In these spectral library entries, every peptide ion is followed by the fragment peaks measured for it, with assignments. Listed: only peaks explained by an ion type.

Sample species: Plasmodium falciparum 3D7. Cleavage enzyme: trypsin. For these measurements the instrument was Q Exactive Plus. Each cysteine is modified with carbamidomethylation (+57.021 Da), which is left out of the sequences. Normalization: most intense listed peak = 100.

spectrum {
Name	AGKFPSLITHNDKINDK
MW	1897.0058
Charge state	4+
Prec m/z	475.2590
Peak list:
129.103 ... 100% = y1-H2O
542.774 ... 65% = y9(2+)
492.250 ... 45% = y8(2+)
404.231 ... 43% = b4
110.072 ... 34% = H immonium
120.081 ... 33% = F immonium
147.113 ... 32% = y1
846.434 ... 29% = y7
599.315 ... 27% = y10(2+)
239.114 ... 26% = int TH
186.124 ... 25% = int GK
588.313 ... 23% = b6
173.129 ... 20% = int SL-CO
130.087 ... 20% = y1-NH3
701.403 ... 20% = b7
570.305 ... 20% = b6-H2O
376.184 ... 19% = y3
257.162 ... 16% = b3
201.124 ... 16% = int SL
747.900 ... 15% = y13(2+)
333.193 ... 14% = int GKF
489.270 ... 13% = y4
617.360 ... 12% = y5
498.937 ... 11% = y13(3+)
}
Reliability: 0.99

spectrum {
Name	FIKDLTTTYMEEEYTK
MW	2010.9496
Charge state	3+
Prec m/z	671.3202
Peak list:
129.103 ... 100% = y1-H2O
136.076 ... 86% = Y immonium
120.081 ... 63% = F immonium
929.396 ... 36% = y7
798.352 ... 31% = y6
147.113 ... 27% = y1
233.165 ... 25% = a2
130.087 ... 19% = y1-NH3
1092.454 ... 17% = y8
248.161 ... 14% = y2
669.308 ... 13% = y5
104.053 ... 13% = M immonium
244.130 ... 12% = b4-NH3(2+)
410.241 ... 11% = b7(2+)
411.227 ... 10% = y3
}
Reliability: 0.90

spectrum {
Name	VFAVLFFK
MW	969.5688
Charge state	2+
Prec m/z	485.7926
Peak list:
120.081 ... 100% = F immonium
219.150 ... 66% = a2
724.440 ... 58% = y6
294.182 ... 25% = y2
441.250 ... 24% = y3
871.510 ... 23% = y7
247.144 ... 23% = b2
284.197 ... 21% = int AVL
554.335 ... 18% = y4
318.182 ... 15% = b3
653.403 ... 13% = y5
431.266 ... 12% = int FAVL
147.113 ... 9% = y1
171.113 ... 9% = int AV
129.103 ... 7% = y1-H2O
261.160 ... 6% = int LF
143.118 ... 4% = int AV-CO
267.150 ... 4% = int FF-CO
360.229 ... 4% = int VLF
276.171 ... 4% = y2-H2O
233.165 ... 4% = int LF-CO
130.087 ... 3% = y1-NH3
213.161 ... 3% = int VL
408.231 ... 2% = int LFF
295.147 ... 2% = int FF
}
Reliability: 0.99

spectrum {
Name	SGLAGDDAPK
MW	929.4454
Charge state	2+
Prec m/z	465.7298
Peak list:
673.316 ... 100% = y7
244.166 ... 74% = y2
602.279 ... 65% = y6
129.103 ... 44% = y1-H2O
258.145 ... 40% = b3
147.113 ... 33% = y1
130.087 ... 20% = y1-NH3
145.061 ... 15% = b2
315.203 ... 15% = y3
430.230 ... 14% = y4
226.155 ... 13% = y2-H2O
786.400 ... 8% = y8
230.150 ... 7% = a3
117.066 ... 7% = a2
}
Reliability: 0.99

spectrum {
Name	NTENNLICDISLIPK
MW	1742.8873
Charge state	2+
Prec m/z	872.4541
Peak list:
244.166 ... 100% = y2
945.510 ... 40% = y8
1058.596 ... 38% = y9
216.098 ... 28% = b2
357.250 ... 19% = y3
669.288 ... 15% = b6-NH3
226.156 ... 14% = y2-H2O
188.103 ... 14% = a2
129.103 ... 13% = y1-H2O
147.113 ... 13% = y1
686.311 ... 12% = b6
557.366 ... 12% = y5
1399.763 ... 11% = y12
1171.686 ... 11% = y10
556.203 ... 11% = b5-NH3
327.130 ... 9% = b3-H2O
1285.714 ... 9% = y11
198.088 ... 8% = b2-H2O
815.434 ... 8% = y14(2+)
573.228 ... 8% = b5
785.480 ... 7% = y7
782.367 ... 7% = b7-NH3
389.149 ... 7% = int ICD
199.072 ... 6% = b2-NH3
342.177 ... 6% = int NNL
670.450 ... 6% = y6
345.141 ... 6% = b3
459.185 ... 6% = b4
276.065 ... 5% = int CD
102.056 ... 5% = E immonium
}
Reliability: 0.99

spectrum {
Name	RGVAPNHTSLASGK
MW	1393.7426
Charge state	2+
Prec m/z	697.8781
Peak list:
689.369 ... 100% = p-NH3(2+)
291.166 ... 77% = y3
688.874 ... 66% = p-H2O(2+)
451.735 ... 65% = b9-H2O(2+)
1104.596 ... 58% = b11
508.276 ... 56% = b10-H2O(2+)
460.740 ... 53% = b9(2+)
552.799 ... 48% = b11(2+)
362.202 ... 48% = y4
204.134 ... 47% = y2
129.103 ... 43% = y1-H2O
417.223 ... 34% = b8(2+)
595.329 ... 33% = b6
562.321 ... 33% = y6
517.279 ... 31% = b10(2+)
384.235 ... 31% = b4
587.311 ... 31% = b12-H2O(2+)
1033.550 ... 30% = b10
732.396 ... 29% = b7
1005.566 ... 28% = a10
110.072 ... 27% = H immonium
596.317 ... 27% = b12(2+)
1076.603 ... 25% = a11
663.370 ... 23% = y7
147.113 ... 22% = y1
366.700 ... 20% = b7(2+)
624.825 ... 20% = b13(2+)
475.289 ... 19% = y5
1191.633 ... 18% = b12
1011.522 ... 17% = y10
833.437 ... 17% = b8
704.394 ... 15% = a7
}
Reliability: 0.99